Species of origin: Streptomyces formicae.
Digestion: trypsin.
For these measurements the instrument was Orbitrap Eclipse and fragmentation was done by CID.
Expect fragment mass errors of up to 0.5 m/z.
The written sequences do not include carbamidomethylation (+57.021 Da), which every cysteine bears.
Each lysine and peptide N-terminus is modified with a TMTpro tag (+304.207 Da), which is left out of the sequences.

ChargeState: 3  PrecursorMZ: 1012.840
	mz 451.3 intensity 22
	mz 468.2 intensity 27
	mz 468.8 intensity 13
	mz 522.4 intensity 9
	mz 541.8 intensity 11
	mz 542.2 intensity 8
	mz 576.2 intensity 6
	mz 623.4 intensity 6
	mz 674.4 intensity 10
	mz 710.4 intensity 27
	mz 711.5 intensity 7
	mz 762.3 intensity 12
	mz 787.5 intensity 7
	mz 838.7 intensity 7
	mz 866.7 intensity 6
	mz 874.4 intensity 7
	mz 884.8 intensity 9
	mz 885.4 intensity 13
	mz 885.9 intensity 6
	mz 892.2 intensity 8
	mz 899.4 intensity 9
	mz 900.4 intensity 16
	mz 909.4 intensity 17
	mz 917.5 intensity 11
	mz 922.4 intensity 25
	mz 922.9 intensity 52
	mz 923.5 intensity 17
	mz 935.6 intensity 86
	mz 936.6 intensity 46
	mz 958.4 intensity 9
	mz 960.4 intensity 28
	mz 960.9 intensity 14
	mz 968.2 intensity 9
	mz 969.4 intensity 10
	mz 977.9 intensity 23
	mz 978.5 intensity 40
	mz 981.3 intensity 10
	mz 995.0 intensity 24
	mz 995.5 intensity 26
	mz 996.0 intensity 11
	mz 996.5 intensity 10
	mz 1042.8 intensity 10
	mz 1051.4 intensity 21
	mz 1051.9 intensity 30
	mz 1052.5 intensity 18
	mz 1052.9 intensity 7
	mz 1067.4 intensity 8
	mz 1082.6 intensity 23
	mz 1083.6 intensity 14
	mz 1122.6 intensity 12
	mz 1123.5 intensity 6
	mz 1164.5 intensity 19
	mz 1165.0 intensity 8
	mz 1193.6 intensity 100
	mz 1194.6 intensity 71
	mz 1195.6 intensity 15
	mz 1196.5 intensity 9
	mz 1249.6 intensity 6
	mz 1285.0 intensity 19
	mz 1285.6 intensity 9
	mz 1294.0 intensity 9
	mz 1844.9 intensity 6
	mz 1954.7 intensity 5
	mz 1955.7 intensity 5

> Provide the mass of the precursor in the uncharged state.
Computed: 3035.498 Da. Method: (m/z − 1.00728) × 3.

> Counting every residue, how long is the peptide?
Residue count: 23.

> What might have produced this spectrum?
GVQGTNCTAPDTDFWFPGASTAK
Probability: 99%

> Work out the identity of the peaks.
- 451.3: y1
- 468.2: y7++
- 522.4: y2
- 541.8: y8++
- 623.4: y3
- 710.4: y4
- 711.5: y4 iso1
- 874.4: y13++
- 885.4: b14++
- 917.5: y7-H2O
- 922.9: y14++
- 935.6: y7
- 936.6: y7 iso1
- 958.4: y15++
- 969.4: b15-H2O++ or b15-NH3++
- 977.9: b15++
- 1051.9: b16++
- 1082.6: y8
- 1083.6: y8 iso1
- 1122.6: b8
- 1123.5: b8 iso1
- 1164.5: b19++
- 1193.6: b9
- 1194.6: b9 iso1
- 1285.0: b22-H2O++ or b22-NH3++
- 1294.0: b22++
- 1954.7: b15
- 1955.7: b15 iso1

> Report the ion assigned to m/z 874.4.
The ion at m/z 874.4 is y13++, corresponding to the last 13 residues (DTDFWFPGASTAK), charge 2+.

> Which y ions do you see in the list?
y1, y2, y3, y4, y7, y8, y13, y14 and y15.

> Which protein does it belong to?
Secreted protein (KY5_3197c, A0A291Q9R2), residues 152 to 174.